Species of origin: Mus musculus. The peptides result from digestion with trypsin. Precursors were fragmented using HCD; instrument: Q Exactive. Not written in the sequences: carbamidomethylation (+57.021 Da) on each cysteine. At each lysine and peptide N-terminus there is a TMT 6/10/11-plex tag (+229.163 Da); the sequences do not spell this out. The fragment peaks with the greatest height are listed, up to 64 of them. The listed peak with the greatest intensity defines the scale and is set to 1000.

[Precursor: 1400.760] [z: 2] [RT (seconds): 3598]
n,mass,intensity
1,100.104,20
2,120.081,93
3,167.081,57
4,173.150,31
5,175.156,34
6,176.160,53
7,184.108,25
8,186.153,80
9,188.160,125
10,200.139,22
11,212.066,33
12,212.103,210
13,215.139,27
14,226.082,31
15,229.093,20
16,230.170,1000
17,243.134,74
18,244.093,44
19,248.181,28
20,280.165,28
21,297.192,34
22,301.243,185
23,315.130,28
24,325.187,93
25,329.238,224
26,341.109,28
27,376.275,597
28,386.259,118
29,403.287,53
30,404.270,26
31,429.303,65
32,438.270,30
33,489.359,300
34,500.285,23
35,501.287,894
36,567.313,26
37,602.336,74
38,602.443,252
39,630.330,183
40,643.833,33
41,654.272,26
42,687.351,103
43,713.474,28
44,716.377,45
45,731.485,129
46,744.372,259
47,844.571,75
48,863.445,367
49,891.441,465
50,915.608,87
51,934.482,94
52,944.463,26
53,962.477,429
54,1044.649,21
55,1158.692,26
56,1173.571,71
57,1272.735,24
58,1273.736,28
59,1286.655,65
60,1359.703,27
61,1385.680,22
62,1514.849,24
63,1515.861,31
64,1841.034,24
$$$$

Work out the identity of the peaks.
376.28 = y1+ +K, 489.36 = y2+ +L, 602.44 = y3+ +L, 731.49 = y4+ +E, 844.57 = y5+ +L, 915.61 = y6+ +A, 1044.65 = y7+ +E, 1158.69 = y8+ +N, 1272.74 = y9+ +N, 1514.85 = y11+ +LE, 329.24 = b1+ +V, 386.26 = b2+ +G, 501.29 = b3+ +D, 630.33 = b4+ +E, 687.35 = b5+ +G, 744.37 = b6+ +G, 891.44 = b7+ +F, 962.48 = b8+ +A, 1173.57 = b10+ +PN, 1286.66 = b11+ +I, 713.47 = y4-H2O+, 944.46 = b8-H2O+, 301.24 = a1+, 602.34 = a4+, 716.38 = a6+, 863.45 = a7+, 934.48 = a8+, 184.11 = internal PN-CO, 212.10 = internal PN, 215.14 = internal LE-CO, 226.08 = internal EN-H2O, 229.09 = internal NN, 243.13 = internal LE, 244.09 = internal EN, 315.13 = internal NEA, 325.19 = internal PNI, 438.27 = internal PNIL, 567.31 = internal PNILE, 120.08 = immonium F, 230.17 = intact tag, 1273.74 = y9+ iso1, 1515.86 = y11+ iso1

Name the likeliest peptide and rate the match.
1. VGDEGGFAPNILENNEALELLK 99%

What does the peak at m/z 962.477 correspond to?
What appears at m/z 962.477 is b8+, namely the first 8 residues (VGDEGGFA), charge 1+.

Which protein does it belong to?
Beta-enolase (Eno3, P21550), residues 207 to 228.

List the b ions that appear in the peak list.
b1, b2, b3, b4, b5, b6, b7, b8, b10 and b11.

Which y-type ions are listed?
y1, y2, y3, y4, y5, y6, y7, y8, y9 and y11.